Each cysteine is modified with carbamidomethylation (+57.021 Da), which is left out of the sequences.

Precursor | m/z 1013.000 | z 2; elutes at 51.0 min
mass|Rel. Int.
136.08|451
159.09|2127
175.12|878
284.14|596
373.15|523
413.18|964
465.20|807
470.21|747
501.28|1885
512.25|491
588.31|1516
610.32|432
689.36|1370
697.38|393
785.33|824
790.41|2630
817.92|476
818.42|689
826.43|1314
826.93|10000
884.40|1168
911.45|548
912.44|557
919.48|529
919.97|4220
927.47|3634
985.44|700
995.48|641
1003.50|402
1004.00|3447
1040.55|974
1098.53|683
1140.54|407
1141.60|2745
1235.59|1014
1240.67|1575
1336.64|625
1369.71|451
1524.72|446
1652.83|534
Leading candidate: GEWPWQ[Deamidated]VTLHTTSPTQR
P(correct): 99%
Mods: deamidation on Q6
Chemical formula: C91H133N25O28
Calculated monoisotopic mass: 2023.9752 Da
Backbone bonds with an ion: 13 of 16
Protein match: Coagulation factor XI (F11, P03951)
Location: 397-413
Neutral mass: 2023.985 Da
Assignments: immonium W at 159.09 | y1 at 175.12 | int WP at 284.14 | b3 at 373.15 | int EWP at 413.18 | b4 at 470.21 | y4 at 501.28 | int PWQ[Deamidated]V at 512.25 | y5 at 588.31 | y6 at 689.36 | b6 at 785.33 | y7 at 790.41 | y14-H2O++ at 817.92 | y14-NH3++ at 818.42 | y14++ at 826.93 | b7 at 884.40 | y15-NH3++ at 911.45 | y15++ at 919.97 | y8 at 927.47 | b8 at 985.44 | p-H2O++ at 1004.00 | y9 at 1040.55 | b9 at 1098.53 | y10 at 1141.60 | b10 at 1235.59 | y11 at 1240.67 | b11 at 1336.64 | y12 at 1369.71 | b13 at 1524.72

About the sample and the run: organism=Homo sapiens. The protein sample was treated with trypsin for digestion. Fragmentation: HCD.